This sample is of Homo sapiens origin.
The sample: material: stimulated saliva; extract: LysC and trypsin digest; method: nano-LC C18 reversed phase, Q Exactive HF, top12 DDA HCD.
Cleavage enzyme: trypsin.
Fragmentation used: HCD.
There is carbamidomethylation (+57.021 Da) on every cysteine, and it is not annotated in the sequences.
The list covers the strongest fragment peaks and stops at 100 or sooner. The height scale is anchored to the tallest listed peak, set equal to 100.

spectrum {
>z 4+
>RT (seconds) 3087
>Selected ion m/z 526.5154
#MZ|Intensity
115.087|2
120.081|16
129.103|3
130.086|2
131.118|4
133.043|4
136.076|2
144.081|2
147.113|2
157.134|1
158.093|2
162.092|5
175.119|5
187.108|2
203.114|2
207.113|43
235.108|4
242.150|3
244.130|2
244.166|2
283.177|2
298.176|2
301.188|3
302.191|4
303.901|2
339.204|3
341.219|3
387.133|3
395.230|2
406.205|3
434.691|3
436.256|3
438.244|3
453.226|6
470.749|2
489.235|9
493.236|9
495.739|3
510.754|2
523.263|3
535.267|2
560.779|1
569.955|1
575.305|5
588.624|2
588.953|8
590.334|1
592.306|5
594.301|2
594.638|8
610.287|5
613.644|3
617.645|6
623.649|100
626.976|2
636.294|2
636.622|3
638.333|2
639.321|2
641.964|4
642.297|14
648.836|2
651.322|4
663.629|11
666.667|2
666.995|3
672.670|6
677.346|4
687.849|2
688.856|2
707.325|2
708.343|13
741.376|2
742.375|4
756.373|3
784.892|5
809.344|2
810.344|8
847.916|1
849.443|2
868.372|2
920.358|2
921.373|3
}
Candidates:
  SFSGRSQGFSGRSAVVSGSSR (99%)
Calculated monoisotopic mass: 2102.0253 Da
Precursor error: +3.4 ppm
Species: Homo sapiens
Precursor neutral mass: 2102.032 Da
Marked peaks: y19^3 (623.649), a2 (207.113), F immonium (120.081), y5 (493.236), y18^3 (594.638), y20^3 (672.670), y12^2 (575.305), y16^2 (784.892), y6 (592.306), y1 (175.119), b2 (235.108), y14^2 (677.346), y4 (406.205), b15^2 (756.373), b5 (535.267), y15^2 (741.376), internal VSG (244.130), y9 (849.443), y1-NH3 (158.093), y13^2 (648.836), internal VS (187.108)